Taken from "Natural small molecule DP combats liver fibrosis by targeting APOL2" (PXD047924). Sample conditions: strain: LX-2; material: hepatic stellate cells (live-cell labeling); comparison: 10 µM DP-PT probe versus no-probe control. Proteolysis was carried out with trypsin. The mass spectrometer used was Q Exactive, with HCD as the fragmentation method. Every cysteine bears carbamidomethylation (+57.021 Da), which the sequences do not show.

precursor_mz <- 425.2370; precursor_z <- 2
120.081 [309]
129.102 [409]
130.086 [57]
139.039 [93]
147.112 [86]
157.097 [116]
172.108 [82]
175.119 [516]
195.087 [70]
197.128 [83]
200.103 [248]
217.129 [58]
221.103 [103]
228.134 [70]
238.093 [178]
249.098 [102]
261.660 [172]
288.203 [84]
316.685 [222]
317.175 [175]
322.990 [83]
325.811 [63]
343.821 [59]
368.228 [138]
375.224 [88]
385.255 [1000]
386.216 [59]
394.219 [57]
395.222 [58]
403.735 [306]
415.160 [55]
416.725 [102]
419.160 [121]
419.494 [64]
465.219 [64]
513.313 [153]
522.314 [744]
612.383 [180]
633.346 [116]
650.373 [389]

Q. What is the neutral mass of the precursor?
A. It is 848.459 Da, since (m/z − 1.00728) × 2 gives that value.

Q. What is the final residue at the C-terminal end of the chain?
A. Arginine, i.e. R.

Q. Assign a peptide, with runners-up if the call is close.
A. (carb)-GVQHPLR
Reliability: probable, 90%

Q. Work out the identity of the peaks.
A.
- 385.255: y3
- 522.314: y4
- 175.119: y1
- 650.373: y5
- 200.103: b2
- 317.175: y5-NH3++
- 261.660: y4++
- 368.228: y3-NH3
- 633.346: y5-NH3
- 416.725: precursor-NH3++
- 375.224: y6++
- 288.203: y2
- 172.108: a2
- 228.134: int. VQ
- 465.219: b4